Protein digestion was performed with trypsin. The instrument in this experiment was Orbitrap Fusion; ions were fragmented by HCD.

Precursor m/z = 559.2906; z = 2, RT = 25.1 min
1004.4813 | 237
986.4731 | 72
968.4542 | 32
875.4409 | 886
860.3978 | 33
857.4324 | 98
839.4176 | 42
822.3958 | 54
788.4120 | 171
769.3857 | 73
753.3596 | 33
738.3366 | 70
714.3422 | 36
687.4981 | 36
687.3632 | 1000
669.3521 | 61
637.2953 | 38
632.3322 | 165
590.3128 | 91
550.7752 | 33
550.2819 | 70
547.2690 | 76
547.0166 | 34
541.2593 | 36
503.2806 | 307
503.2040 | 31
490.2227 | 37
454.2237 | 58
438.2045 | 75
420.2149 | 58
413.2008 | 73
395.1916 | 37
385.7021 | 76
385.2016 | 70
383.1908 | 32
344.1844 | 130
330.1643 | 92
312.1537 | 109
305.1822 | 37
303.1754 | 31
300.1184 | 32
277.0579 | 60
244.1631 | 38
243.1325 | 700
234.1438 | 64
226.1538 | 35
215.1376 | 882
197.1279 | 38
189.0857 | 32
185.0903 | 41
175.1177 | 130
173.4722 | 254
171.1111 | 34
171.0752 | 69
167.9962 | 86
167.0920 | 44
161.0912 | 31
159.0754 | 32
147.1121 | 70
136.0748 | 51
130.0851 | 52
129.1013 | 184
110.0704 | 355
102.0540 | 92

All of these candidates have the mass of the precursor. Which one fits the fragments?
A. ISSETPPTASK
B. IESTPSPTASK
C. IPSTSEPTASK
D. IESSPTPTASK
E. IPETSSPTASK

Answer B: IESTPSPTASK. Counting the matched b and y ions gives 5 for A, 12 for B, 7 for C, 9 for D and 7 for E.

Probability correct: 0.99
Peak identities:
mz,ion
147.1121,y1 +K
234.1438,y2 +S
305.1822,y3 +A
503.2806,y5 +PT
590.3128,y6 +S
687.3632,y7 +P
344.1844,y7 2+
788.4120,y8 +T
875.4409,y9 +S
1004.4813,y10 +E
243.1325,b2 +IE
330.1643,b3 +S
129.1013,y1-H2O
130.0851,y1-NH3
669.3521,y7-H2O
385.7021,y8-H2O 2+
857.4324,y9-H2O
986.4731,y10-H2O
312.1537,b3-H2O
413.2008,b4-H2O
215.1376,a2
550.2819,parent-H2O 2+
550.7752,parent-NH3 2+
159.0754,int(AS)
161.0912,int(ST-CO)
171.0752,int(ST-H2O)
185.0903,int(PS)
189.0857,int(ST)
383.1908,int(TPSP)
454.2237,int(PSPTA)
541.2593,int(PSPTAS)
102.0540,imm. E